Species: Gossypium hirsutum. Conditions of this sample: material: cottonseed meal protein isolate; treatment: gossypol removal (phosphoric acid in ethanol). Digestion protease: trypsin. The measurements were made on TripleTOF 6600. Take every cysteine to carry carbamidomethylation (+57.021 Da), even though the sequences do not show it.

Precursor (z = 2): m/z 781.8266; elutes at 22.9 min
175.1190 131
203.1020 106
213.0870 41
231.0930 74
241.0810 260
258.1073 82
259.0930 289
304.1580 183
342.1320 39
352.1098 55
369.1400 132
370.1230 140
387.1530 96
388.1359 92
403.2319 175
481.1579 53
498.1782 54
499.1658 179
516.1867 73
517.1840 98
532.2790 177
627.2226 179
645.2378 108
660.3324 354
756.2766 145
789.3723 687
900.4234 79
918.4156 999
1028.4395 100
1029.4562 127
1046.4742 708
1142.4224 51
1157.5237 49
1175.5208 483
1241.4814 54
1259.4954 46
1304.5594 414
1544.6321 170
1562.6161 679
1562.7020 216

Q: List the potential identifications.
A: EEEEQEEQEVER [almost certain]

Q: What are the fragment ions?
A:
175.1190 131 y_1
203.1020 106 none
213.0870 41 none
231.0930 74 none
241.0810 260 b_2-H2O
258.1073 82 EQ internal
259.0930 289 b_2
304.1580 183 y_2
342.1320 39 none
352.1098 55 none
369.1400 132 EEQ-H2O internal
370.1230 140 b_3-H2O
387.1530 96 EEQ internal
388.1359 92 b_3
403.2319 175 y_3
481.1579 53 none
498.1782 54 none
499.1658 179 b_4-H2O
516.1867 73 none
517.1840 98 b_4
532.2790 177 y_4
627.2226 179 b_5-H2O
645.2378 108 b_5
660.3324 354 y_5
756.2766 145 b_6-H2O
789.3723 687 y_6
900.4234 79 none
918.4156 999 y_7
1028.4395 100 none
1029.4562 127 y_8-NH3
1046.4742 708 y_8
1142.4224 51 b_9-H2O
1157.5237 49 y_9-H2O
1175.5208 483 y_9
1241.4814 54 b_10-H2O
1259.4954 46 b_10
1304.5594 414 y_10
1544.6321 170 none
1562.6161 679 none
1562.7020 216 none